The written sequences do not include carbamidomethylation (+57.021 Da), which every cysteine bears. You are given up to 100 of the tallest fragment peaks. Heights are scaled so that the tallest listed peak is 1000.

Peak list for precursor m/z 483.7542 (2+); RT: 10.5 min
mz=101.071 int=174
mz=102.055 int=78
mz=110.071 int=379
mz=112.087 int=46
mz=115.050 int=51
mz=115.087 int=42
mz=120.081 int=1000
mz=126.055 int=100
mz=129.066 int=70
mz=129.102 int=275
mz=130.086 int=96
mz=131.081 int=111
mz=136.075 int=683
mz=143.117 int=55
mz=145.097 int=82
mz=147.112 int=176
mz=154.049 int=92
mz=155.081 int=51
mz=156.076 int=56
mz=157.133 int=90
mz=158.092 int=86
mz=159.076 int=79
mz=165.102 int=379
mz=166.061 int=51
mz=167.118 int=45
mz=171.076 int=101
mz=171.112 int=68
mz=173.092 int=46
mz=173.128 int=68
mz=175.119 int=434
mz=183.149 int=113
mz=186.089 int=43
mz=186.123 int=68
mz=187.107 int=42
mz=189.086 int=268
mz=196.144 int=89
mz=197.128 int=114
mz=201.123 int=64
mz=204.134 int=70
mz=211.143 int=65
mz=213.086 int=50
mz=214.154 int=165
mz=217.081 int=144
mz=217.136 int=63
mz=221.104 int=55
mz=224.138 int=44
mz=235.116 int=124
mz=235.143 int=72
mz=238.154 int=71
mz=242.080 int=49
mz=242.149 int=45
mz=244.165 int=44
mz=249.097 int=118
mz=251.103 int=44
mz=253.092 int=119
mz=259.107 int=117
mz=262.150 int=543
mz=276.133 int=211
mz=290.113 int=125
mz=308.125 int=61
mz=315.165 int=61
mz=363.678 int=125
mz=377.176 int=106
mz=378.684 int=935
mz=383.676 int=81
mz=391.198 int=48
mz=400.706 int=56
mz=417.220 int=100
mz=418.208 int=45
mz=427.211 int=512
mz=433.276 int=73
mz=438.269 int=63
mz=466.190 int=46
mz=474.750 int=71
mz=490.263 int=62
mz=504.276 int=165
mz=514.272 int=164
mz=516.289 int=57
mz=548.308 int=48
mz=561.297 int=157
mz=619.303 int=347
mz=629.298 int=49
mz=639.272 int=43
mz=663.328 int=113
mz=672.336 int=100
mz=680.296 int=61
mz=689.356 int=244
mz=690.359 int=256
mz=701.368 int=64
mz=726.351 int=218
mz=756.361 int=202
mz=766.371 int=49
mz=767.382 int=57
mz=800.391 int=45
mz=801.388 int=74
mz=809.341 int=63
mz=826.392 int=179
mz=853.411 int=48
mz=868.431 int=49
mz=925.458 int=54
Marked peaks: y1 at 175.119, y4 at 504.276, y5 at 619.303, y6 at 756.361, y6^2+ at 378.684, y7 at 853.411, y7^2+ at 427.211, b2 at 211.143, y1-NH3 at 158.092, y7-H2O^2+ at 418.208, a2 at 183.149, p-H2O^2+ at 474.750, imm. E at 102.055, imm. H at 110.071, imm. R-NH3 at 112.087
Possible sequences: {"LPHDISER": 0.99}
Chemical formula: C41H67N13O14; Calculated mass: 965.4930 Da; Cleavages seen: 5 of 7; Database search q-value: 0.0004; Precursor neutral mass: 965.494 Da; Order not shown by the fragments: I5-E7

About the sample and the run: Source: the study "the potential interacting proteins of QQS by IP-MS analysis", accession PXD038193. The origin of the sample is Arabidopsis thaliana. Recorded for this sample: material: anthers; time: flower stage 12-15; genotype: QQS overexpression (35S:QQS-GFP); extract: anti-GFP immunoprecipitation. The peptides result from digestion with trypsin. Recorded with HCD fragmentation (instrument: LTQ).